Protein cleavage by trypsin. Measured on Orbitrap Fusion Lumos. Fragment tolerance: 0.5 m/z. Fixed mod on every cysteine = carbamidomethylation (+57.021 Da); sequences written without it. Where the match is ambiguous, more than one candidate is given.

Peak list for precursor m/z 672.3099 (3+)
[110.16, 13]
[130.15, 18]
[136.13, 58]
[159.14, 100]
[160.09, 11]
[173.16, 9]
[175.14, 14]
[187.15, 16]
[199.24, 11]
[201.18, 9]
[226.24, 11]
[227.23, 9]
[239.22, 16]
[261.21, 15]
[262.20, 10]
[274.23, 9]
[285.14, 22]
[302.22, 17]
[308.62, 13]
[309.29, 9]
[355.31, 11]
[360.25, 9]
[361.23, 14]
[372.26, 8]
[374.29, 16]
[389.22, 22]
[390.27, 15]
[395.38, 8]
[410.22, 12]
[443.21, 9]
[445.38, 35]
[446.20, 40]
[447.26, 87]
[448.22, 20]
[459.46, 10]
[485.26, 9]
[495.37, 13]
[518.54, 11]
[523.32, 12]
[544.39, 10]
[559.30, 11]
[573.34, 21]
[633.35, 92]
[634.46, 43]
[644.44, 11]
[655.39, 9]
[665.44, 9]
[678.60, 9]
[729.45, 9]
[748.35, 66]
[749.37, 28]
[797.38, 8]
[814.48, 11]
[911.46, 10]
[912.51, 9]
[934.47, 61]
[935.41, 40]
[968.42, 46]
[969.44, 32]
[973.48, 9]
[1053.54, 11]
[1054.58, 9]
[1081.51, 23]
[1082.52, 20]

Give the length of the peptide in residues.
17 residues in total.

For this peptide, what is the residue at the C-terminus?
Arginine, R.

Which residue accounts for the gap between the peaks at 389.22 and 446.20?
For a gap of 56.98, the match is glycine (G), with residue mass 57.02.

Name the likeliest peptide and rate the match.
1) (pyro)-QNYGLTHNGIWDWGQSR (99%)

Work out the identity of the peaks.
110.16 → immonium H
136.13 → immonium Y
159.14 → immonium W
175.14 → y1
226.24 → b2
262.20 → y2
361.23 → a3
372.26 → y3-H2O
389.22 → b3
390.27 → y3
446.20 → b4
447.26 → y4
448.22 → y4 iso1
559.30 → b5
633.35 → y5
678.60 → y11++
748.35 → y6
749.37 → y6 iso1
797.38 → b7
911.46 → b8
934.47 → y7
935.41 → y7 iso1
968.42 → b9
969.44 → b9 iso1
1081.51 → b10
1082.52 → b10 iso1

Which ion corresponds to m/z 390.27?
At m/z 390.27: y3, corresponding to the last 3 residues (QSR), charge 1+.

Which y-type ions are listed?
y1, y2, y3, y4, y5, y6, y7 and y11.

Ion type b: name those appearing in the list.
b2, b3, b4, b5, b7, b8, b9 and b10.

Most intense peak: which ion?
m/z 159.14 is due to immonium W, that is, the immonium ion of tryptophan.